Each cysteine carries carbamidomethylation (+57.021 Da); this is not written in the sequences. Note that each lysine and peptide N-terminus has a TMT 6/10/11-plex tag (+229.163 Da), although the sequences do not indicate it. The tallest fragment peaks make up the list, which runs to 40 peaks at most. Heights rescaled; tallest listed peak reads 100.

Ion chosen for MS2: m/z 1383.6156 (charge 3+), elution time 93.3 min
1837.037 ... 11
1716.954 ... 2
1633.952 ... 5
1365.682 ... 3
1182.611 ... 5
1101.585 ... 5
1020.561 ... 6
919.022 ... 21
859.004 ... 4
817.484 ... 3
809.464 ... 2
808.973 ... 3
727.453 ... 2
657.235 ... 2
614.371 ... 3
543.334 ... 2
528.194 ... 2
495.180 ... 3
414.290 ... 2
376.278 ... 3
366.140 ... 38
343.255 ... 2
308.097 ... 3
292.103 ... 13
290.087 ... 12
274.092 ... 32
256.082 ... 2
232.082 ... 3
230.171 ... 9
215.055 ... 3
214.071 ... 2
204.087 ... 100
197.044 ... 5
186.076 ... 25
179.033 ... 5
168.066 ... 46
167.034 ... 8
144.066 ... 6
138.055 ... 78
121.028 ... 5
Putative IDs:
1. LAEALTTSQNK, glycosylated (about 2515 Da of glycan, composition uncertain) (confidence 90%)
Precursor neutral mass: 4147.825 Da
Matched peaks:
204.087: HexNAc oxonium
138.055: HexNAc fragment oxonium
168.066: HexNAc-2H2O oxonium
366.140: HexHexNAc oxonium
186.076: HexNAc-H2O oxonium
919.022: Y1++
1837.037: Y1
230.171: intact tag
144.066: HexNAc fragment oxonium
1020.561: Y2++
1101.585: Y3++
1182.611: Y4++
1633.952: Y0
817.484: Y0++
376.278: y1
614.371: b4
543.334: b3
528.194: Hex2HexNAc oxonium
343.255: b1
727.453: b5
414.290: b2

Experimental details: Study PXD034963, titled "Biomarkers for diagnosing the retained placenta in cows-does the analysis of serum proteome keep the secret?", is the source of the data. The sample material stems from Bos taurus. Recorded for this sample: material: serum; time: 12-24 h after calving; mixed groups: retained placenta and physiologic puerperium samples plus pooled internal standard. Proteins were subjected to digestion with trypsin. The instrument in this experiment was Q Exactive.